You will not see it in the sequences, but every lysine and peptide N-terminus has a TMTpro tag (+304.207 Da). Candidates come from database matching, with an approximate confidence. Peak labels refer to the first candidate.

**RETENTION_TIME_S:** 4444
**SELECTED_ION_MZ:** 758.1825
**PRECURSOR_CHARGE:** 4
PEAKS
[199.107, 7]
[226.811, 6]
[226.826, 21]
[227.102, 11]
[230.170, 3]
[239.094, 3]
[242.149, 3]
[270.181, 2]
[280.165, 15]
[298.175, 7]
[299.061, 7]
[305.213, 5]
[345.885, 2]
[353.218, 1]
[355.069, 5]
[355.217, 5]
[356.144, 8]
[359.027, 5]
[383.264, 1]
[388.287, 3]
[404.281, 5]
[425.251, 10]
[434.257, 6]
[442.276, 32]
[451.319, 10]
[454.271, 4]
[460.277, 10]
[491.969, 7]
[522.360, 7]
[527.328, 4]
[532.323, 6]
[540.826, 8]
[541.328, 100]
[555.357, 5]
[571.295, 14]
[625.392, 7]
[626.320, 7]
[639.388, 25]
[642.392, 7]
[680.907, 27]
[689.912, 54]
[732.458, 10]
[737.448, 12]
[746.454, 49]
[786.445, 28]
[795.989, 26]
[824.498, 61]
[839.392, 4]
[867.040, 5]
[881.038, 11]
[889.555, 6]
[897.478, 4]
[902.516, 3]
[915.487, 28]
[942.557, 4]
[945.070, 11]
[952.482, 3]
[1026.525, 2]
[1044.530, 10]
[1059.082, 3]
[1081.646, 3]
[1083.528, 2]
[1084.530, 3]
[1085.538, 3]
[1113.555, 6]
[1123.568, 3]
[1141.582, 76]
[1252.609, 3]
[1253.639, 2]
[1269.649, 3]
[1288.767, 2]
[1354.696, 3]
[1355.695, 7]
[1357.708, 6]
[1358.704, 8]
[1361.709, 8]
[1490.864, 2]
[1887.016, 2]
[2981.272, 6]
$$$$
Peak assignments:
541.328 → b4^2
1141.582 → y11
824.498 → b10^2
689.912 → b7^2
746.454 → b8^2
442.276 → y4
786.445 → y8
915.487 → y9
680.907 → b7-H2O^2
795.989 → b9^2
639.388 → b6^2
280.165 → int(PVT-H2O)
571.295 → y11^2
737.448 → b8-H2O^2
945.070 → b12^2
881.038 → b11^2
227.102 → int(PE)
425.251 → y4-NH3
1044.530 → y10
356.144 → int(PEE)
298.175 → int(PVT)
199.107 → int(PE-CO)
626.320 → y12-H2O^2
642.392 → y6
434.257 → b1
532.323 → b4-H2O^2
305.213 → tag ion
555.357 → y5
897.478 → y9-H2O
1252.609 → y12-NH3
1269.649 → y12
242.149 → int(LQ)
1081.646 → b4
1123.568 → y11-H2O
270.181 → int(IVG)
1026.525 → y10-H2O
383.264 → int(IVGL)
Top hit: EQSKPVTIVGLQPEEGSSIPGIR, probability 99%
PTMs: only the fixed ones | Monoisotopic mass: 3028.7054 Da | Bonds covered: 15 of 22 | Neutral mass: 3028.701 Da | Residues whose order the peaks leave open: Q2-K4, P5-V6, G16-S17, P20-R23

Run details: Digestion: trypsin. Instrument: Orbitrap Fusion Lumos.